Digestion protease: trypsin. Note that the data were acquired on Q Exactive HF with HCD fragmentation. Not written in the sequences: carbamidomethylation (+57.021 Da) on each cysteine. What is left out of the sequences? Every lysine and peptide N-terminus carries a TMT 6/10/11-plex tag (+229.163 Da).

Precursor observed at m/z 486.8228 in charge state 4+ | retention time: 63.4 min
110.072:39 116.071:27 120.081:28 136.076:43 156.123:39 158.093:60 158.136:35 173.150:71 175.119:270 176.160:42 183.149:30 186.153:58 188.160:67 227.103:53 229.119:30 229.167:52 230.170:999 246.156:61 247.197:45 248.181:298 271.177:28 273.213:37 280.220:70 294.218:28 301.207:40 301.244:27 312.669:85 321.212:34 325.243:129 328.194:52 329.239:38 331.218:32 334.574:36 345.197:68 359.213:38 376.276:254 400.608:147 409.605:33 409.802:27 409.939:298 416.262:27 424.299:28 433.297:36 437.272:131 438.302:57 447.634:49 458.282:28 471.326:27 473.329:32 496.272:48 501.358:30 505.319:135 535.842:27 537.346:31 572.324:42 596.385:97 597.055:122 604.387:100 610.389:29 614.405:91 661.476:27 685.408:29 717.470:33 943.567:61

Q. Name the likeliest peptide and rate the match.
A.
1. KGKPEIVEK (very high)

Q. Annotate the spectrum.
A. intact tag = 230.170, b5³⁺ = 409.939, y1 = 376.276, y2 = 505.319, y3 = 604.387, b5²⁺ = 614.405, y6 = 943.567, b6³⁺ = 447.634, b3³⁺ = 334.574, y4 = 717.470, b3²⁺ = 501.358, b1²⁺ = 294.218

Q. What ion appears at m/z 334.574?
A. m/z 334.574 is labelled b3³⁺, which refers to the first 3 residues (KGK), charge 3+.

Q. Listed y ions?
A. y1, y2, y3, y4 and y6.

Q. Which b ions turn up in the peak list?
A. b1, b3, b5 and b6.